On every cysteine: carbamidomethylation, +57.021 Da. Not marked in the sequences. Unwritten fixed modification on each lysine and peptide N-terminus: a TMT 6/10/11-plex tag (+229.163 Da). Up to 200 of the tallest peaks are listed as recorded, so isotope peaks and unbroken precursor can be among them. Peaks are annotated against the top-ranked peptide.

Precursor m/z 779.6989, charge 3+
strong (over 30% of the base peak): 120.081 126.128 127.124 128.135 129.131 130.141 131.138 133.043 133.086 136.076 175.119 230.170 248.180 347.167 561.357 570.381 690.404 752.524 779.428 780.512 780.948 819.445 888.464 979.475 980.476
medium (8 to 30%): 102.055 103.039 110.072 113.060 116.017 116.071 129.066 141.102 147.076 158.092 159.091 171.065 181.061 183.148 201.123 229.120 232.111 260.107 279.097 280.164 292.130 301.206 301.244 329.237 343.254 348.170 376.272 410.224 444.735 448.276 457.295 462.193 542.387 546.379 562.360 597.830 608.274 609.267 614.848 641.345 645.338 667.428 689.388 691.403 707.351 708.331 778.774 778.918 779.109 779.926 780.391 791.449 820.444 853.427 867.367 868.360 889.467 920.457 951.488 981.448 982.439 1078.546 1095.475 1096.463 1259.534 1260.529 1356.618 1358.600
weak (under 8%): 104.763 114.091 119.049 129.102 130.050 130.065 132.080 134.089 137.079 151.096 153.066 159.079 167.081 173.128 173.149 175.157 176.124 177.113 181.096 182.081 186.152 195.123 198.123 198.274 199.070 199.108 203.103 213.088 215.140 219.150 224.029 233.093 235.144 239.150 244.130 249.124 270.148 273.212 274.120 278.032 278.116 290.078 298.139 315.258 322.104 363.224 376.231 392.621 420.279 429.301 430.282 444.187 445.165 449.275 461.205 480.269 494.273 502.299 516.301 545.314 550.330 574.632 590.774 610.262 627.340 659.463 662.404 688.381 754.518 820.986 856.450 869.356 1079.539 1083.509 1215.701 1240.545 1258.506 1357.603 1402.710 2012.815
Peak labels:
175.119: y1
347.167: y3
462.193: y4
609.267: y5
708.331: y6
868.360: y7
981.448: y8
1096.463: y9
1259.534: y10
1358.600: y11
301.206: b1
448.276: b2
561.357: b3
690.404: b4
819.445: b5
979.475: b6
1078.546: b7
1356.618: b9
158.092: y1-NH3
444.187: y4-H2O
445.165: y4-NH3
273.212: a1
420.279: a2
662.404: a4
791.449: a5
201.123: internal-DL-CO
229.120: internal-DL
232.111: internal-CV-CO
260.107: internal-CV
274.120: internal-LC
279.097: internal-YD
290.078: internal-EC
102.055: imm E
120.081: imm F
133.043: imm C(cam)
136.076: imm Y
230.170: cleaved tag
126.128: tag reporter
127.124: tag reporter
128.135: tag reporter
129.131: tag reporter
130.141: tag reporter
131.138: tag reporter
137.079: imm Y M+1
176.124: y1 M+1
348.170: y3 M+1
449.275: b2 M+1
562.360: b3 M+1
691.403: b4 M+1
820.444: b5 M+1
980.476: b6 M+1
1260.529: y10 M+1
Best hit: AFLEECVYDLCVFN(+0.98)GDR (near certain)
Modifications: deamidation on N14 | Chemical formula: C100[13C]4H154N23[15N]O33S2 | Theoretical neutral mass: 2336.0656 Da | Matched intensity: 54% | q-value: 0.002 | Protein: Fc gamma binding protein (FCGBP, A0A3Q2I7S8) | Location: 398-414 | Organism: Equus caballus | Neutral mass: 2336.075 Da

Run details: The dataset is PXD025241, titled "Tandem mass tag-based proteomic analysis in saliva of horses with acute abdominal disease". Source organism: Equus caballus. The study asks how the salivary proteome of horses changes with acute abdominal disease, to find possible biomarkers. Saliva from diseased horses and healthy horses was labelled with TMT 6-plex and run in multiplexed sets, each containing a pooled internal standard. Cleaved with trypsin. Acquired on Q Exactive Plus.